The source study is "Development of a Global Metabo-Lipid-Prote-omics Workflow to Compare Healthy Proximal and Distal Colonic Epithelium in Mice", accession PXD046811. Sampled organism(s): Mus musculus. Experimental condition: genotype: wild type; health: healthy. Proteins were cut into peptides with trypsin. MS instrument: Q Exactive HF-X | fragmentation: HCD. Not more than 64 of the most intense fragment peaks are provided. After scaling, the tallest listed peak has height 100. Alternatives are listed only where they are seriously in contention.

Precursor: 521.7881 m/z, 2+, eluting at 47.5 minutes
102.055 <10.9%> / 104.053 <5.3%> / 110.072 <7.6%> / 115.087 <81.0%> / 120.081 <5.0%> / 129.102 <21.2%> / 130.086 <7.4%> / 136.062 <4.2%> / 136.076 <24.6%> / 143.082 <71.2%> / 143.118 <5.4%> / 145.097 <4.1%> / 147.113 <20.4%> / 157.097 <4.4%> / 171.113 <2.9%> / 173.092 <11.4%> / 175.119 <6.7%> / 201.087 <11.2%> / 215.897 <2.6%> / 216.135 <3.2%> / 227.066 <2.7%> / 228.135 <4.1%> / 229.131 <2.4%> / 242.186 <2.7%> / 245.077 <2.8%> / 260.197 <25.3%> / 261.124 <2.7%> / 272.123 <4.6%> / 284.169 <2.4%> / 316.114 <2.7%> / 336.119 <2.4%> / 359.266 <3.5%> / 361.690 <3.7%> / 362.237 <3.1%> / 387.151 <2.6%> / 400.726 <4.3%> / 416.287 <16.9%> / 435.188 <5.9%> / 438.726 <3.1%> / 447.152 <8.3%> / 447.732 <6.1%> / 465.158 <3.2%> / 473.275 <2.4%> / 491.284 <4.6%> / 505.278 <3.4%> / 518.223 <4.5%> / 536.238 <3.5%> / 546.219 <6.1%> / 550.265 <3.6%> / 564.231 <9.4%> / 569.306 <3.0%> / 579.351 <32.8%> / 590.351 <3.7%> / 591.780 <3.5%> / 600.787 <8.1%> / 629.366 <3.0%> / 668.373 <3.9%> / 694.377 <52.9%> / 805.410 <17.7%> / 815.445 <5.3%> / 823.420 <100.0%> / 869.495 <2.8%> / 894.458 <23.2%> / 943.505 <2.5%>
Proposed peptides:
* VGAFVDAVHK - strong
Formula: C48H75N13O13 | Calculated mass: 1041.5607 Da | Bond coverage: 7 of 9
Fragment annotation: 147.113 [y1] | 284.169 [y2] | 569.306 [y5] | 668.373 [y6] | 815.445 [y7] | 943.505 [y9] | 157.097 [b2] | 228.135 [b3] | 130.086 [y1-NH3] | 129.102 [a2] | 110.072 [immonium H] | 120.081 [immonium F]